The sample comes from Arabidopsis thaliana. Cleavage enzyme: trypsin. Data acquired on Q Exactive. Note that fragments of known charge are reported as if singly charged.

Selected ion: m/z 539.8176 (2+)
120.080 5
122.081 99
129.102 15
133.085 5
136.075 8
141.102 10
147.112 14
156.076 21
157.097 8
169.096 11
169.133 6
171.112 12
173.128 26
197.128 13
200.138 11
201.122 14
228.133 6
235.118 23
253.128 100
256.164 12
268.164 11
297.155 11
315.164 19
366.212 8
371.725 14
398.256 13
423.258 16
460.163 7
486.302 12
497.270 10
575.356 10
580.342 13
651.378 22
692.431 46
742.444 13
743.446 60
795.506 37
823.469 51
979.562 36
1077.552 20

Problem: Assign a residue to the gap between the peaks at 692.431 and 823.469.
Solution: Difference 131.038, in line with methionine (M) (residue mass 131.040).

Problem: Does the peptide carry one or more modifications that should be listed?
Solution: No, none.

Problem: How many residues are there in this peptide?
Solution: The peptide has 10 residues.

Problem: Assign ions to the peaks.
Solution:
  147.112 y1
  423.258 y3
  692.431 y6
  823.469 y7
  979.562 y9
  157.097 b2
  256.164 b3
  129.102 a2
  136.075 Y immonium

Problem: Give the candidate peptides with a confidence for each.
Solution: VGVMGVIYLK (0.99)